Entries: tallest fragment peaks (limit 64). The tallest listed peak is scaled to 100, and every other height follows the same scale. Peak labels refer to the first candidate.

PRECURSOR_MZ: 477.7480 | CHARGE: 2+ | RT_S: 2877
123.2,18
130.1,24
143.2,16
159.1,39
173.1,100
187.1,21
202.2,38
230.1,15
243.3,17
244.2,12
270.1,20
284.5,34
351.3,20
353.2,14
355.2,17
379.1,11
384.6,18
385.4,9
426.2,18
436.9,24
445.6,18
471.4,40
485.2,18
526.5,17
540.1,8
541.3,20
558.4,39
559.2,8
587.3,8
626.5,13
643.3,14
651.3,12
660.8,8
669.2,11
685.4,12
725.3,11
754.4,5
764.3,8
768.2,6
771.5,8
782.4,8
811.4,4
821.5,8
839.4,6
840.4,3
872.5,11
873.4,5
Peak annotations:
* 173.1 = y2
* 159.1 = b2
* 202.2 = a3
* 541.3 = y6
* 426.2 = y5-H2O
* 355.2 = y4-H2O
* 230.1 = b3
* 651.3 = b8-H2O
* 669.2 = b8
* 725.3 = y8
* 821.5 = b10-H2O
* 764.3 = b9-H2O
* 782.4 = b9
* 839.4 = b10
* 754.4 = a9
* 811.4 = a10
* 840.4 = b10 M+1
Sequence: TGAPSPASLGP
Reliability: 99%
Mods: none; Bond coverage: 6 of 10; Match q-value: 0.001; Source protein: Microtubule-associated serine/threonine-protein kinase 1 (Mast1, Q9R1L5)

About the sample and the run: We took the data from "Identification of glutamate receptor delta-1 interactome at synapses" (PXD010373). Taxon: Mus musculus. Recorded for this sample: strain: Swiss; material: brain synaptic membrane fraction; time: postnatal day 15; extract: immunoprecipitation, on-bead tryptic digest. Protease for the digest: trypsin. MS/MS on Orbitrap Fusion Lumos, fragmentation by HCD. The fragment scans are low resolution (about ±0.5 m/z).